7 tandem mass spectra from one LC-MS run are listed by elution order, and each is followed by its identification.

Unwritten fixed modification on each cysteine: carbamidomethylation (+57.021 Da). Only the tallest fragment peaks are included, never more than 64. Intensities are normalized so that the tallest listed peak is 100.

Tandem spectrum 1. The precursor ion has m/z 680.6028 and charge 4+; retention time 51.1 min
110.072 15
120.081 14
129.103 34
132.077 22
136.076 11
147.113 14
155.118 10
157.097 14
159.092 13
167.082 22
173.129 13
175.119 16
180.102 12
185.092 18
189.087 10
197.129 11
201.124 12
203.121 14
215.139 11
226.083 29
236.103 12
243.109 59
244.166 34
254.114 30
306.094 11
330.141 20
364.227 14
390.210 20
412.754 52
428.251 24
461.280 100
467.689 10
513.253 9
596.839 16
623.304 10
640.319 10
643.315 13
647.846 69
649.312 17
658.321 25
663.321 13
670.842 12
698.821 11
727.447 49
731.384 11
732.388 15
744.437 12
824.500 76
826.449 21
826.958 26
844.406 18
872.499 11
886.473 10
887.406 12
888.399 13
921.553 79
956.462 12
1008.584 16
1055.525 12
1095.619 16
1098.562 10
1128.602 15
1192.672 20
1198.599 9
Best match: NQSPTEAEKPASSSLPSSPPPQLLTR
ID confidence: 90%
Molecular formula: C116H191N33O42
Bond coverage: 10 of 25
Organism: Homo sapiens
Explained peaks: 461.280 y8++ | 921.553 y8 | 824.500 y7 | 243.109 b2 | 412.754 y7++ | 727.447 y6 | 226.083 b2-NH3 | 167.082 int(SP-H2O) | 1192.672 y11 | 330.141 b3 | 185.092 int(SP) | 1095.619 y10 | 1008.584 y9 | 596.839 y11++ | 175.119 y1 | 157.097 int(SP-CO) | 364.227 y6++ | 173.129 int(SL-CO) | 201.124 int(SL) | 197.129 int(LT-H2O) | 215.139 int(LT) | 731.384 y21+++ | 698.821 b14-H2O++

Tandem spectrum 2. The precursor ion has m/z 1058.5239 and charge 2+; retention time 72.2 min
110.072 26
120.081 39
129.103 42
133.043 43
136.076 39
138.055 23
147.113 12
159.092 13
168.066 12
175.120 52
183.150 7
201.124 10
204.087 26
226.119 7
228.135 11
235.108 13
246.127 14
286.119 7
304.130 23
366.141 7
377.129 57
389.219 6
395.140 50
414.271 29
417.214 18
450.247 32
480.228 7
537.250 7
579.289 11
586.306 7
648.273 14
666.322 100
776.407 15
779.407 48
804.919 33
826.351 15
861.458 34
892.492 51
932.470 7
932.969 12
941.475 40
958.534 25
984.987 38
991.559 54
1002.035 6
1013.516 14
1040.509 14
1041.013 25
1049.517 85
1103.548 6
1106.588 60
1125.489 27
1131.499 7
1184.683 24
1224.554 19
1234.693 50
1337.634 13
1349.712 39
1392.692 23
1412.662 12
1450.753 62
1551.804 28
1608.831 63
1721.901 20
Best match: FSCLGTTDKDVLISEFQR
ID confidence: 99%
Molecular formula: C92H146N24O31S
Bond coverage: 15 of 17
Organism: Homo sapiens
Explained peaks: 666.322 y5 | 1049.517 parent-H2O++ | 1608.831 y14 | 1106.588 y9 | 377.129 b3-H2O | 991.559 y8 | 175.120 y1 | 892.492 y7 | 395.140 b3 | 1234.693 y10 | 779.407 y6 | 133.043 C(cam) immonium | 941.475 y16++ | 1349.712 y11 | 120.081 F immonium | 984.987 y17++ | 861.458 y15++ | 804.919 y14++ | 450.247 y3 | 1551.804 y13 | 1125.489 b10 | 1721.901 y15 | 1224.554 b11 | 776.407 y13++ | 1337.634 b12 | 235.108 b2 | 932.969 y16-NH3++ | 579.289 y4 | 201.124 int(IS) | 932.470 y16-H2O++

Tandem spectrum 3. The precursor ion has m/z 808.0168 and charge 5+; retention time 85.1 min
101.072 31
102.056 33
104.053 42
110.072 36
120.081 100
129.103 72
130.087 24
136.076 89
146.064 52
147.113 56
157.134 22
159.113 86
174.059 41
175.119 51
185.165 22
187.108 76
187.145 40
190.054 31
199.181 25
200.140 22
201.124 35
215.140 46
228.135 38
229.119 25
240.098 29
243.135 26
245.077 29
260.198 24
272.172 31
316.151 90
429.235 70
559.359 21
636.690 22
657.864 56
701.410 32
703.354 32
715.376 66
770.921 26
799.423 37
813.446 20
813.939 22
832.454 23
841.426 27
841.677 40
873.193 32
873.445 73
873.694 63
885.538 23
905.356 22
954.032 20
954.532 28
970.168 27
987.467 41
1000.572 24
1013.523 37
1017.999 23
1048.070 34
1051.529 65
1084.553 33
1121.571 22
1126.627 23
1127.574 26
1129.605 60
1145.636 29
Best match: SVELVQQVDEDDAIYHVTSPALGGHTKPQDFVILASR via the M+1 peak
ID confidence: 90%
Molecular formula: C178H280N48O59
Bond coverage: 12 of 36
Organism: Homo sapiens
Explained peaks: 120.081 F immonium | 316.151 b3 | 136.076 Y immonium | 159.113 a2 | 187.108 b2 | 429.235 b4 | 1051.529 y29+++ | 175.119 y1 | 228.135 int(LGG) | 110.072 H immonium | 1048.070 y20++ | 102.056 E immonium | 1084.553 y30+++ | 101.072 Q immonium | 1145.636 y10 | 954.532 y18++ isotope | 970.168 y27+++ | 559.359 y5 | 954.032 y18++ | 813.446 y15++

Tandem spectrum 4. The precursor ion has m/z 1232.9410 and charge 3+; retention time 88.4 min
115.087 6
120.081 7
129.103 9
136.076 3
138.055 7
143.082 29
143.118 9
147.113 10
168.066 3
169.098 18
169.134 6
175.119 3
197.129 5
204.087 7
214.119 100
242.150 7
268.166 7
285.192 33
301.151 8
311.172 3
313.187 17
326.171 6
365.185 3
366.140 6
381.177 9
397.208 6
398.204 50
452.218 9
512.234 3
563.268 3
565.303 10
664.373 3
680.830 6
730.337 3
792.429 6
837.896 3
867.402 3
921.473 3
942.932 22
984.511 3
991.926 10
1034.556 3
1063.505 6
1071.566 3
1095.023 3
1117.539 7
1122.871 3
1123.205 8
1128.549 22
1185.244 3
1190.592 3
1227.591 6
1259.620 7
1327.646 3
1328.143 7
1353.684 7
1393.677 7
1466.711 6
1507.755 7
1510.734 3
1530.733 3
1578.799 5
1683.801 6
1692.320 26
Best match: AAAVPVEFQEHHLSEVQNMASEEKLEQVLSSMK via the M+1 peak
ID confidence: 90%
Molecular formula: C159H255N43O54S2
Bond coverage: 15 of 32
Organism: Homo sapiens
Explained peaks: 214.119 b3 | 285.192 a4 | 143.082 b2 | 1692.320 y29++ | 313.187 b4 | 565.303 y5 | 147.113 y1 | 129.103 y1-H2O | 452.218 y4 | 268.166 int(AVP) | 1328.143 y23++ isotope | 1507.755 y13 | 120.081 F immonium | 242.150 int(AAV) | 115.087 a2 | 326.171 int(PVE) | 1683.801 y29-NH3++ | 792.429 y7 | 169.134 int(VP-CO) | 197.129 int(VP) | 1578.799 y14 | 365.185 y3 | 1034.556 y9 | 1327.646 y23++ | 1185.244 y31+++ | 1190.592 y21++ | 730.337 int(PVEFQE) | 1095.023 b20++ | 921.473 y8 | 664.373 y6

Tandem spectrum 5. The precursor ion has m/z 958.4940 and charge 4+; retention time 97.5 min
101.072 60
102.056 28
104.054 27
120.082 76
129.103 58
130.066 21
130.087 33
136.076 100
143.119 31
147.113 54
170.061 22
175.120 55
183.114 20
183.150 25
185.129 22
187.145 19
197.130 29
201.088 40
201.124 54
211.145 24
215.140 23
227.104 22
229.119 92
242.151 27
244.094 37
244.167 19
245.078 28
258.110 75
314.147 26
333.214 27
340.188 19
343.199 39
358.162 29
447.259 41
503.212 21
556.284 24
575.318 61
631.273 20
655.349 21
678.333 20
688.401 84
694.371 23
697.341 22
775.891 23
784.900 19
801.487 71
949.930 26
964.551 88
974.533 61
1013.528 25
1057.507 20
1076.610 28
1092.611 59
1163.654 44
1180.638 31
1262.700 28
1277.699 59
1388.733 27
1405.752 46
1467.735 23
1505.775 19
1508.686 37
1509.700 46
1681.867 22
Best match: IDEPLEGSEDRIITITGTQDQIQNAQYLLQNSVK via the M+1 peak
ID confidence: 90%
Molecular formula: C164H269N45O60
Bond coverage: 17 of 33
Organism: Homo sapiens
Explained peaks: 136.076 Y immonium | 229.119 b2 | 964.551 y8 | 688.401 y6 | 801.487 y7 | 575.318 y5 | 101.072 Q immonium | 1092.611 y9 | 1277.699 y11 | 129.103 y1-H2O | 201.124 a2 | 147.113 y1 | 1405.752 y12 | 1163.654 y10 | 447.259 y4 | 244.094 int(QD) | 130.087 y1-NH3 | 358.162 b3 | 197.130 int(IT-H2O) | 245.078 int(DE) | 102.056 E immonium | 333.214 y3 | 1388.733 y12-NH3 | 242.151 int(QI) | 314.147 int(QNA) | 183.150 int(PL-CO) | 211.145 int(PL) | 694.371 y12-H2O++ | 215.140 int(IT) | 775.891 b14-H2O++ | 1467.735 b13 | 697.341 b6 | 1681.867 b15 | 227.104 int(EP) | 784.900 b14++ | 340.188 int(EPL) | 187.145 int(IT-CO)

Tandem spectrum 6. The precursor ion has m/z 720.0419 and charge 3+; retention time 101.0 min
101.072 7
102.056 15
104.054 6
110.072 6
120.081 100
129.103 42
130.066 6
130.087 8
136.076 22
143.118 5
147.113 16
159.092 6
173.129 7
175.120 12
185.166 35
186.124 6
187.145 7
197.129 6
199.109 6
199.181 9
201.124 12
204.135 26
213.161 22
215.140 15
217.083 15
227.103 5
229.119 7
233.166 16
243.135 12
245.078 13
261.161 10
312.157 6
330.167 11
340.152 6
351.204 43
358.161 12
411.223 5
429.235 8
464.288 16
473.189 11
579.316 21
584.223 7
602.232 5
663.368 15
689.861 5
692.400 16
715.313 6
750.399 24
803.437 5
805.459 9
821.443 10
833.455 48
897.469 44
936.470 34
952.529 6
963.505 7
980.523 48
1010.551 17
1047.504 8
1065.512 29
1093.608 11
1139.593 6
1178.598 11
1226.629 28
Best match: KLGYNSGLFLEDELDIFGK
ID confidence: 99%
Molecular formula: C100H152N22O31
Bond coverage: 11 of 18
Organism: Homo sapiens
Explained peaks: 120.081 F immonium | 980.523 b9 | 833.455 b8 | 351.204 y3 | 129.103 y1-H2O | 936.470 y8 | 1065.512 y9 | 204.135 y2 | 136.076 Y immonium | 579.316 y5 | 692.400 y6 | 464.288 y4 | 147.113 y1 | 233.166 int(LF-CO) | 217.083 int(ED-CO) | 102.056 E immonium | 215.140 int(LE-CO) | 245.078 int(ED) | 243.135 int(LE) | 201.124 int(LD-CO) | 358.161 int(LED) | 1178.598 y10 | 473.189 int(DELD) | 1093.608 b10 | 261.161 int(LF) | 821.443 y7 | 805.459 a8 | 130.087 y1-NH3 | 1047.504 y9-H2O | 229.119 int(LD) | 963.505 b9-NH3 | 952.529 a9 | 186.124 y2-H2O | 340.152 int(LED-H2O) | 411.223 y7++ | 803.437 y7-H2O
Probably mixed in: VLSEIFSPMLFR (2+), giving 175.120 y1 | 213.161 b2 | 429.235 b4 | 663.368 y5 | 750.399 y6 | 897.469 y7 | 1010.551 y8 | 1139.593 y9 | 1226.629 y10

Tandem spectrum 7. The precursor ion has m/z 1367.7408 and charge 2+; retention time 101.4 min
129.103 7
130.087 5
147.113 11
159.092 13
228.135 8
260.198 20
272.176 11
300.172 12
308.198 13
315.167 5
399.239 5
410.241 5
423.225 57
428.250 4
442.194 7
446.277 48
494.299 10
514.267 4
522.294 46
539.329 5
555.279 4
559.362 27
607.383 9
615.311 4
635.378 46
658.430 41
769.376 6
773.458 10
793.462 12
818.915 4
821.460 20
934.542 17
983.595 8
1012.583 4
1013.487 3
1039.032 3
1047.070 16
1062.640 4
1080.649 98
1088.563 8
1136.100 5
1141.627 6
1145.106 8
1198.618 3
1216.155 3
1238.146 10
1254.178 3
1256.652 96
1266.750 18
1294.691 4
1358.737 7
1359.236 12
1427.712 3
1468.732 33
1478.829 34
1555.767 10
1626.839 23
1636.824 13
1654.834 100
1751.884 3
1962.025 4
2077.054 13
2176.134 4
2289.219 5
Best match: VQSLVDTIREDPDSVPPIDVLWIK
ID confidence: 99%
Molecular formula: C124H200N30O39
Bond coverage: 17 of 23
Organism: Homo sapiens
Explained peaks: 1654.834 b15 | 1080.649 y9 | 1256.652 b11 | 423.225 int(PPID) | 446.277 y3 | 635.378 int(PPIDVL) | 522.294 int(PPIDV) | 658.430 y5 | 1478.829 y13 | 1468.732 b13 | 559.362 y4 | 1626.839 a15 | 260.198 y2 | 1266.750 y11 | 1047.070 y18++ | 1636.824 b15-H2O | 159.092 W immonium | 308.198 int(PPI) | 2077.054 b19 | 1359.236 parent-NH3++ | 300.172 int(LW) | 147.113 y1 | 272.176 int(LW-CO) | 773.458 y6 | 1555.767 b14 | 1238.146 b22++ | 1145.106 b21++ | 228.135 b2 | 1088.563 b20++ | 983.595 y8 | 129.103 y1-H2O | 1358.737 parent-H2O++ | 769.376 b14-H2O++ | 1141.627 b10 | 410.241 b4-H2O | 315.167 b3 | 2289.219 b21 | 130.087 y1-NH3 | 399.239 int(IRE) | 1136.100 b21-H2O++ | 1294.691 b23++ | 818.915 b15-H2O++ | 1062.640 y9-H2O | 1012.583 b9 | 1962.025 b18 | 514.267 int(IRED) | 2176.134 b20 | 428.250 b4 | 1039.032 b19++ | 1254.178 y22++ | 1751.884 b16

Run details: Sample source (organism): Homo sapiens. Sample details: material: bladder tissue; method: LC-MS/MS, Q Exactive HF. The digesting enzyme was trypsin. Fragment ions were generated by HCD.